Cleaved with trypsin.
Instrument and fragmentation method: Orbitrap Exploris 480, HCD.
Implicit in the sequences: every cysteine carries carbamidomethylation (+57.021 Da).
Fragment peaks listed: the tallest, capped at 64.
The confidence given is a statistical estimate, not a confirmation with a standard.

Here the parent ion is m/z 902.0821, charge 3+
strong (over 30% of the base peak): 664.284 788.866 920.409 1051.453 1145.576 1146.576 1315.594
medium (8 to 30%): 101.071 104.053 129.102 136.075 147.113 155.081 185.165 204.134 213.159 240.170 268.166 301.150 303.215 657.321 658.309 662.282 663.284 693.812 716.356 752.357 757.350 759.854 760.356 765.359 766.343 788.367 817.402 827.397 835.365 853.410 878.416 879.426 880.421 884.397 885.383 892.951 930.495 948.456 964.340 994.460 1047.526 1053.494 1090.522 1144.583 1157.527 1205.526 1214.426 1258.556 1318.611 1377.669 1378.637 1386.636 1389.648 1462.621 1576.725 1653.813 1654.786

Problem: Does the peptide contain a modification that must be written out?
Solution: No reportable modification.

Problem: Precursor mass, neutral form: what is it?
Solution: It comes to 2703.224 Da, via (m/z − 1.00728) × 3.

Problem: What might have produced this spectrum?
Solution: DLDREQYMPGLAGTYNDFEADRK
Chance of being right: 0.99
Close rivals: n/a

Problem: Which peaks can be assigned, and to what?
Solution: 101.07 Q immonium, 104.05 M immonium, 129.10 y1-H2O, 136.08 Y immonium, 147.11 y1, 155.08 int PG, 268.17 int PGL, 301.15 y5-NH3^2, 303.22 y2, 693.81 y12^2, 757.35 b6, 765.36 b14-H2O^2, 827.40 y15^2, 880.42 y7, 884.40 y16-NH3^2, 920.41 b7, 994.46 y8, 1051.45 b8, 1157.53 y9, 1205.53 b10, 1315.59 y11, 1318.61 b11, 1386.64 y12, 1389.65 b12

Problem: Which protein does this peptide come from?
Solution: Alcohol dehydrogenase (RL3212, Q1MEC7, Rhizobium johnstonii), residues 101 to 123 (other genes whose proteins hold it: 8).

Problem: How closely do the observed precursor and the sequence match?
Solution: m/z calculated: 902.0818. Resulting error: +0.4 ppm.

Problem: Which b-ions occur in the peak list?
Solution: b6, b7, b8, b10, b11 and b12.